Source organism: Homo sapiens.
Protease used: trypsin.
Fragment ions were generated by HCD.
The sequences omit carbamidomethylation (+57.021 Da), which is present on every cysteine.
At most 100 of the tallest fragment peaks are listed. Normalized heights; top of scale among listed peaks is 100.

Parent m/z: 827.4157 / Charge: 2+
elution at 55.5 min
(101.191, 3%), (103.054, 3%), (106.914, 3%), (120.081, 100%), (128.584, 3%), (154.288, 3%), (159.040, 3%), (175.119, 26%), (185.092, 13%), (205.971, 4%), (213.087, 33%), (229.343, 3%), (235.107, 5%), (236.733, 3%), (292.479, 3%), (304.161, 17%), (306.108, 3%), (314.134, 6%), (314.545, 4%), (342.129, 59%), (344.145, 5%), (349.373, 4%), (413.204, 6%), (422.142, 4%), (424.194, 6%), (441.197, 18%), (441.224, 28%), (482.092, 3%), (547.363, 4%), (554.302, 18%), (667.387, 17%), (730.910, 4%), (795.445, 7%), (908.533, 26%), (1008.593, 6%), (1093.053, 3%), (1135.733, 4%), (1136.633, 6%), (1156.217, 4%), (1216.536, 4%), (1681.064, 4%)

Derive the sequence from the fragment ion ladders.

The precursor ion at m/z 827.4157 carries charge 2+, so its neutral mass is 1652.817 Da.

y series from the C-terminal end, starting value H2O + H+ (19.018):
y1 175.119: +156.101 = R
y2 304.161: +129.042 = E
y3 441.224: +137.063 = H
y4 554.302: +113.078 = L/I
y5 667.387: +113.085 = L/I
y6 795.445: +128.058 = Q
y7 908.533: +113.088 = L/I
y9 1136.633: +228.100 = a gap that fits D + L/I, or E + V, or M + P, or N + N (order open)
Taking the last y ion from MH+ leaves 517.19 = a stretch that the mass alone does not identify

b series, N-terminal residue first, counted from a proton (1.007):
b1 159.040: +158.033 = D with the terminal +43.01
b2 306.108: +147.068 = F

Across the two ladders, b 306.108 to the complement of y 1136.633: 212.09 = a gap that fits D + P (order open)

From these steps alone: (carb)-DF<212.09><228.100>LQLLHER. Mass does not tell L from I, so L stands for either.

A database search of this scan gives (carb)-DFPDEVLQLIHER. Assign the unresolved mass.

212.09 Da is PD, whose residues add up to 212.080.
228.100 Da is EV, whose residues add up to 228.111.
The peptide's calculated mass is 1652.816 Da.

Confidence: firm, 99%
Ion assignments: 120.081 (imm F), 159.040 (b1), 175.119 (y1), 185.092 (PD-CO internal), 213.087 (PD internal), 304.161 (y2), 306.108 (b2), 342.129 (PDE internal), 344.145 (DEV internal), 424.194 (y3-NH3), 441.197 (PDEV internal), 441.224 (y3), 554.302 (y4), 667.387 (y5), 795.445 (y6), 908.533 (y7), 1136.633 (y9)